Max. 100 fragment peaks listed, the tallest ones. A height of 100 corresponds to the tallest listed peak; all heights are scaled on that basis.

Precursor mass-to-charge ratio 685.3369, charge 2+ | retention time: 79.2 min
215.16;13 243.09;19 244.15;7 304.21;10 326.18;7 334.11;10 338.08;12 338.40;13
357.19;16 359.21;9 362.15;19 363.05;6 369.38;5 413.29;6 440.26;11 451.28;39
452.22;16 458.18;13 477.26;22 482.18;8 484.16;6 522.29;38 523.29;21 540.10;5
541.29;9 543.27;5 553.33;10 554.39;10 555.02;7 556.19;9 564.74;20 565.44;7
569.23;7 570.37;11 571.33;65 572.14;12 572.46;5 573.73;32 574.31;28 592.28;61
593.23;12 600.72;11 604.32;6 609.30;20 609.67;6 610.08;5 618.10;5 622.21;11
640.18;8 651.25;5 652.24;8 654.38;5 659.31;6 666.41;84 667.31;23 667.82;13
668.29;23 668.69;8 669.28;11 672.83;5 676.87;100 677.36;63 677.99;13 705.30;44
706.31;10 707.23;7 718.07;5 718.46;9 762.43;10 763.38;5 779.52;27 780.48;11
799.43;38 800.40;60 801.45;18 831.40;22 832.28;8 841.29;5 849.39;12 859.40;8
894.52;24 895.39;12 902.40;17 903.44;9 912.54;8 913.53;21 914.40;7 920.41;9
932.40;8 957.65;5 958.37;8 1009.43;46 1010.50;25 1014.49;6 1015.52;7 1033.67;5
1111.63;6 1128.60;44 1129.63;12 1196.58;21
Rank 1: LENTLNYAFER
Estimated probability: 0.99
PTMs: none
Calculated mass: 1368.6674 Da
Error: -5.9 ppm
Intensity explained: 24%
From protein: Coatomer subunit beta' (AB1Y20_023666, A0AB34JF09)
Protein positions: 263-273
Protein's organism: Prymnesium parvum
Observed mass: 1368.659 Da
Stretches of unproven order: L1-E2, N6-Y7, E10-R11
Ions assigned:
* 215.16 = a2+
* 243.09 = b2+
* 304.21 = y2+
* 357.19 = b3+
* 440.26 = b4-H2O+
* 451.28 = y3+
* 452.22 = y3+ isotope
* 458.18 = b4+
* 522.29 = y4+
* 553.33 = b5-H2O+
* 554.39 = b5-NH3+
* 571.33 = b5+
* 572.14 = b5+ isotope
* 799.43 = y6+
* 831.40 = b7-NH3+
* 832.28 = b7-NH3+ isotope
* 894.52 = y7-H2O+
* 895.39 = y7-H2O+ isotope
* 902.40 = b8-NH3+
* 903.44 = b8-NH3+ isotope
* 912.54 = y7+

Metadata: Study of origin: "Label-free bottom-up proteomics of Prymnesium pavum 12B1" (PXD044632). Sample: Prymnesium parvum. Recorded for this sample: strain: 12B1; material: lyophilized cell pellet; extract: tryptic peptides (urea/SDS lysate). Digestion was done with trypsin. Spectra were recorded on Orbitrap Fusion using CID fragmentation. Low-resolution MS/MS; allow 0.5 m/z on fragment masses.